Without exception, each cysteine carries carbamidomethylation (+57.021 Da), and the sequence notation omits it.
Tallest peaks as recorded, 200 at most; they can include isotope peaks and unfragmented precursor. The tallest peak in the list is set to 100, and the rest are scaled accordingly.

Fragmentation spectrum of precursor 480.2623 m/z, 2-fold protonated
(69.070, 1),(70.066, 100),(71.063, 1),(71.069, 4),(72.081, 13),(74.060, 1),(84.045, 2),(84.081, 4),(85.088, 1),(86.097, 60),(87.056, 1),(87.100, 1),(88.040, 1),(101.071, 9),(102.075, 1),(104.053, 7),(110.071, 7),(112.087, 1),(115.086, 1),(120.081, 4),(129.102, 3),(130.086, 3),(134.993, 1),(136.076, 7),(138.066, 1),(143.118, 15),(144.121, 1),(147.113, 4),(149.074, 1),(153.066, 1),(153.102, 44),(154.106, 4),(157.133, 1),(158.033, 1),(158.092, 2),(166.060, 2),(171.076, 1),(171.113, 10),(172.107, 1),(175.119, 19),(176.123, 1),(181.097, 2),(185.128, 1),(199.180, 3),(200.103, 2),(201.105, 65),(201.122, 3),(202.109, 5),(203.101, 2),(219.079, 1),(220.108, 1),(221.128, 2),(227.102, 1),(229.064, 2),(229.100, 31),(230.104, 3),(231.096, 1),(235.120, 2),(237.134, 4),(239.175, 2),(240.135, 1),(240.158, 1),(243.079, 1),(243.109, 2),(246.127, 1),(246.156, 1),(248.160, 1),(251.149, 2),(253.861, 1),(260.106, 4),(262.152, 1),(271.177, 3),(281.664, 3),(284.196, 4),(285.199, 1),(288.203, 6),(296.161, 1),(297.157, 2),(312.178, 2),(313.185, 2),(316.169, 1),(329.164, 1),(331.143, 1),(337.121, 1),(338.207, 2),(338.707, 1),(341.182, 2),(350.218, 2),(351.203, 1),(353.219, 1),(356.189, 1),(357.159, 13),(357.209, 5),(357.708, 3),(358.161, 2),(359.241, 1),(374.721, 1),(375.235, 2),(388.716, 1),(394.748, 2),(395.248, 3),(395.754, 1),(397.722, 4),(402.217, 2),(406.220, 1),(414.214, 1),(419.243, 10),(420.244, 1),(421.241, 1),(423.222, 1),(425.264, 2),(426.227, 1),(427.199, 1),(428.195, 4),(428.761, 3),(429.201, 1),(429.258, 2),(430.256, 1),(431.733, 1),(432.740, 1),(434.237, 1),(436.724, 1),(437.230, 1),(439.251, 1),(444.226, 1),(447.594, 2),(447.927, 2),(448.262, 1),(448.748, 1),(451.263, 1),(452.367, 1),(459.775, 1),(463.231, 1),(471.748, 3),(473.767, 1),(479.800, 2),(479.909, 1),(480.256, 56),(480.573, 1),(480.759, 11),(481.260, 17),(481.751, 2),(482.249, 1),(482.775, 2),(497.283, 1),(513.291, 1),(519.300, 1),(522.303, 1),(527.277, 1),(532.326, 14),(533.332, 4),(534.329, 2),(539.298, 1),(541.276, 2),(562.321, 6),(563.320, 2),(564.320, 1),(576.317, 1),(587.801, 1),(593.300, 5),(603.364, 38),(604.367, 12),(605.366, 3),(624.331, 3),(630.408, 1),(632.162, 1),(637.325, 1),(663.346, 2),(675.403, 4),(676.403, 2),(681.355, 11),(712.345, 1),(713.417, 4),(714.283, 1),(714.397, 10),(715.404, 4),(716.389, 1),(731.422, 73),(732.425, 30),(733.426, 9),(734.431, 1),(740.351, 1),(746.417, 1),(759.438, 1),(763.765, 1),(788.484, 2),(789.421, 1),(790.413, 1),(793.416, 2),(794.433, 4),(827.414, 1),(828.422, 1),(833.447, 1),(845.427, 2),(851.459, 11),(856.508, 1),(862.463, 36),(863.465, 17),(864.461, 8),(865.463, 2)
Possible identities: {"PMQALMLR": "99%"}
Formula: C41H74N12O10S2 | Monoisotopic mass: 958.5092 Da | Precursor mass error: +0.9 ppm | Explained intensity: 61% | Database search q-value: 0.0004 | Protein: Uncharacterized protein sll1526 (sll1526, P74360) | Location: 161-168 | Taxon: Synechocystis sp. | Observed mass: 958.510 Da | Order not shown by the fragments: none
Fragment matches: immonium P 70.066, y6 731.422, a2 201.105, immonium L/I 86.097, y5 603.364, y7 862.463, b2 229.100, y6 13C 732.425, y1 175.119, y7 13C 863.465, y4 532.326, b3 357.159, y5 13C 604.367, y6-NH3 714.397, y3 419.243, y6 13C2 733.426, immonium Q 101.071, y7 13C2 864.461, immonium M 104.053, y2 288.203, a2 13C 202.109, b4 428.195, int MQ 260.106, y4 13C 533.332, immonium P 13C 71.069, y6-NH3 13C 715.404, b2 13C 230.104, prec-NH3++ 471.748, y2-NH3 271.177, y5 13C2 605.366, immonium Q-NH3 84.045, y7 13C3 865.463, y1-NH3 158.092, int QAL 313.185, int QA 200.103, b3 13C 358.161, y3-NH3 402.217, b5 541.276, y1 13C 176.123, immonium R-NH3 112.087, int MQA 331.143, int MQAL 444.226, a3 329.164, y7++ 431.733, y3 13C 420.244, y6 13C3 734.431, y7-NH3++ 423.222, b4 13C 429.201, int AL 185.128, immonium L/I 13C 87.100, int ALM 316.169, int QA-CO 172.107, immonium Q 13C 102.075, int AL-CO 157.133

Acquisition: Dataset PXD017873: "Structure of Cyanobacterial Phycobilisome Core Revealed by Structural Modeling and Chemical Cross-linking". The sample analysed here came from Synechocystis sp. PCC 6803 substr. GT-S. Sample details: treatment: BS3 chemical cross-linking. The proteins were cleaved with trypsin. These spectra were measured on Q Exactive HF.